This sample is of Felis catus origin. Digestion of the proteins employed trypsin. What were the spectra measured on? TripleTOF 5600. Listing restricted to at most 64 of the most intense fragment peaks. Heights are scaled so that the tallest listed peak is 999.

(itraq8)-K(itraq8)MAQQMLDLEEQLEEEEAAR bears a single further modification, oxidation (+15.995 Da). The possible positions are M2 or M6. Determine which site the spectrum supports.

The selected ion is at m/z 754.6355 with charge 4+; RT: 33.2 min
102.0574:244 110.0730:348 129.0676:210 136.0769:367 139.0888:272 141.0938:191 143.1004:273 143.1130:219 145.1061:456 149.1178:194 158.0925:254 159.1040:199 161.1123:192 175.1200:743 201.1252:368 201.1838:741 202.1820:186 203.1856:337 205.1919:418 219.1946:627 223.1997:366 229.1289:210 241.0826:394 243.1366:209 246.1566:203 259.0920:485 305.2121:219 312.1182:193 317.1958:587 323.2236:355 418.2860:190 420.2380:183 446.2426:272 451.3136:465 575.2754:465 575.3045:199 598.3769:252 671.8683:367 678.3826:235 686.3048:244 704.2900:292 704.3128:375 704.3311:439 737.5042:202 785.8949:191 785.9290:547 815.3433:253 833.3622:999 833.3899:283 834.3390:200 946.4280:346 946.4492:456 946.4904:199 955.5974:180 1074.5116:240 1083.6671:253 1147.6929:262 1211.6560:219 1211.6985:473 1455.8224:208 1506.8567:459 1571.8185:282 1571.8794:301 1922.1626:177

On the basis of b3 at 955.5974 and b5 at 1211.6985, the site that fits is M2, not M6. With the modification at M2, the peptide reads (itraq8)-K(itraq8)M(ox)AQQMLDLEEQLEEEEAAR.

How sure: strong, 95%
Peak assignments:
y7: 833.3622
y1: 175.1200
y3: 317.1958
b8(2+): 785.9290
b5: 1211.6985
y5: 575.2754
b8-CH4SO: 1506.8567
y8: 946.4492
y6: 704.3128
b6(2+): 671.8683
y4: 446.2426
y1-NH3: 158.0925
y7-H2O: 815.3433
y6-H2O: 686.3048
y9: 1074.5116
intact tag: 305.2121
y2-NH3: 229.1289
b7: 1455.8224
y2: 246.1566
b1: 737.5042
b3: 955.5974